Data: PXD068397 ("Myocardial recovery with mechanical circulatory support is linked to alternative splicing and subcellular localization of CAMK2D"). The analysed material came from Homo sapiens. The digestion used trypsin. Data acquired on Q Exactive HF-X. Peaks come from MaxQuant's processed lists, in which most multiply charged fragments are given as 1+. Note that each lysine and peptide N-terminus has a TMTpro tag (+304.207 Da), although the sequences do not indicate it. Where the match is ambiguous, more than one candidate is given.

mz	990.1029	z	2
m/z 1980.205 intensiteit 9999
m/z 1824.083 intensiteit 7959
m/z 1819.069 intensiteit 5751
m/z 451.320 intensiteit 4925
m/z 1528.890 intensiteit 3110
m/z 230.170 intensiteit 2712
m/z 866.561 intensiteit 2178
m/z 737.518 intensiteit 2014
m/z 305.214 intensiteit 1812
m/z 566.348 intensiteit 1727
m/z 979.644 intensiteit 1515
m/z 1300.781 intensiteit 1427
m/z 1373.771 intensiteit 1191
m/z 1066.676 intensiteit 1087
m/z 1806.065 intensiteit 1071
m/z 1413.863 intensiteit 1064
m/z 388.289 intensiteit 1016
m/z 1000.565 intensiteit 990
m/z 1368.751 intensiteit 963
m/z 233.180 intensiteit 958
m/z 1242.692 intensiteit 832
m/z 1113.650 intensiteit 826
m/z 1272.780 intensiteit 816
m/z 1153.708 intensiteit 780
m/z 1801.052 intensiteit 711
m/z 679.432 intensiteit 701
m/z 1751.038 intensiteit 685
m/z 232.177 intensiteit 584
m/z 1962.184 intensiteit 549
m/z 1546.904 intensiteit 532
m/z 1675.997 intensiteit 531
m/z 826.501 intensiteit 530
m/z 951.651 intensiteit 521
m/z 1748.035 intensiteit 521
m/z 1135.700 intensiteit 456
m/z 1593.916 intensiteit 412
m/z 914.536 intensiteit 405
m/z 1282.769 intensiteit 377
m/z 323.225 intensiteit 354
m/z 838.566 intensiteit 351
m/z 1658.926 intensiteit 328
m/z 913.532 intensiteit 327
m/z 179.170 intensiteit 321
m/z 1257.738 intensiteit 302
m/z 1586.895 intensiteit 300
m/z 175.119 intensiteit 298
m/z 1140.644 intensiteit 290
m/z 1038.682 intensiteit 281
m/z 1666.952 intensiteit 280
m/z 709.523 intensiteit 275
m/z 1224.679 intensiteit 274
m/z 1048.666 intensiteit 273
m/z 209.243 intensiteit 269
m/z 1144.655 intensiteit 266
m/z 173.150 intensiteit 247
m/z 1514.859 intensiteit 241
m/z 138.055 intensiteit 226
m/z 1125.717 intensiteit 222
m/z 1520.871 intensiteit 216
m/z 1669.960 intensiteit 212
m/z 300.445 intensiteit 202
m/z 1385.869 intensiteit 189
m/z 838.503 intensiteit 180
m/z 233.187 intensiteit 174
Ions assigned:
451.320 y(1)
566.348 y(2)
679.432 y(3)
826.501 y(4)
913.532 y(5)
1000.565 y(6)
1113.650 y(7)
1242.692 y(8)
737.518 b(1)
866.561 b(2)
979.644 b(3)
1066.676 b(4)
1153.708 b(5)
1300.781 b(6)
1413.863 b(7)
1528.890 b(8)
1224.679 y(8)-H2O
1048.666 b(4)-H2O
1135.700 b(5)-H2O
1282.769 b(6)-H2O
709.523 a(1)
838.566 a(2)
951.651 a(3)
1038.682 a(4)
1125.717 a(5)
1272.780 a(6)
1385.869 a(7)
305.214 cleaved tag
Suggested sequence: KELSSFIDK
How sure: 99%
Formula: C72[13C]21H154N14[15N]6O25; Theoretical neutral mass: 1978.1921 Da; Error: -0.4 ppm; Matched intensity: 42%; From protein: Vitamin D-binding protein (GC, P02774); Order not fixed by the main ion series: none